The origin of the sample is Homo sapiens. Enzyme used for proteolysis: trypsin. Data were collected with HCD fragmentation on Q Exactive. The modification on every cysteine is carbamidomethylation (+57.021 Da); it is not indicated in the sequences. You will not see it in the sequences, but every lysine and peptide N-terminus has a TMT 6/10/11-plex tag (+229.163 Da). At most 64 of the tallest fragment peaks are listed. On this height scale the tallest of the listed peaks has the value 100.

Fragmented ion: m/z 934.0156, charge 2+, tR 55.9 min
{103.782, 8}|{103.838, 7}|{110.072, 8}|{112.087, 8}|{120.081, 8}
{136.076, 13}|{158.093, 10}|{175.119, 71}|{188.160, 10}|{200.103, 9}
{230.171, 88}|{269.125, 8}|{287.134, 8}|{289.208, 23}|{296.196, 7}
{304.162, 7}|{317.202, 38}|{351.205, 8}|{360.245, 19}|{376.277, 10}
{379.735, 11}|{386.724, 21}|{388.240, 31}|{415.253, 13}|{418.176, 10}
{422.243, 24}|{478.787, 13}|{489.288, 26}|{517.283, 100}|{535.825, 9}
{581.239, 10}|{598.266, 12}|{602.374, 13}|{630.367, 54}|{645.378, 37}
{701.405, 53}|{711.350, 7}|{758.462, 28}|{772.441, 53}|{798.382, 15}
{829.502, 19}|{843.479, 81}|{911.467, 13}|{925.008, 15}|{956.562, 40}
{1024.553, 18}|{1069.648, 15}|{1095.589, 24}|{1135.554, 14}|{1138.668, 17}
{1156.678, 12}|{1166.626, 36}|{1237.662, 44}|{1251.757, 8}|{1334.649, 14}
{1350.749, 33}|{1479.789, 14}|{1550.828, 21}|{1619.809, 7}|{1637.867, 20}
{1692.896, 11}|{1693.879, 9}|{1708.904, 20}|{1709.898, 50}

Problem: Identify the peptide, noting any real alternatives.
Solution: SAELAAALLSIYMER (very strong, 99%)

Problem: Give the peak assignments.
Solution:
ion	m/z
b3	517.283
cleaved tag	230.171
b7	843.479
y1	175.119
b4	630.367
b5	701.405
b6	772.441
y11	1237.662
b8	956.562
b1	317.202
y10	1166.626
y12	1350.749
b2	388.240
a3	489.288
y9	1095.589
a1	289.208
y14	1550.828
a2	360.245
y8	1024.553
b10-H2O	1138.668
b9	1069.648
prec-H2O²⁺	925.008
y6	798.382
y13	1479.789
a4	602.374
imm. Y	136.076
y7	911.467
y4	598.266
b10	1156.678
b14	1692.896
y1-NH3	158.093
y4-NH3	581.239
y3-NH3	418.176
y2-NH3	287.134
imm. R-NH3	112.087
b11-H2O	1251.757
y5	711.350
y2	304.162

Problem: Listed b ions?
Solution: b1, b2, b3, b4, b5, b6, b7, b8, b9, b10 and b14.

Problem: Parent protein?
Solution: Extended synaptotagmin-1 (ESYT1, Q9BSJ8), residues 792 to 806.

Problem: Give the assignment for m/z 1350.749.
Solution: The peak at m/z 1350.749 belongs to y12, i.e. the last 12 residues (LAAALLSIYMER), charge 1+.

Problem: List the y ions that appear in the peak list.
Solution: y1, y2, y4, y5, y6, y7, y8, y9, y10, y11, y12, y13 and y14.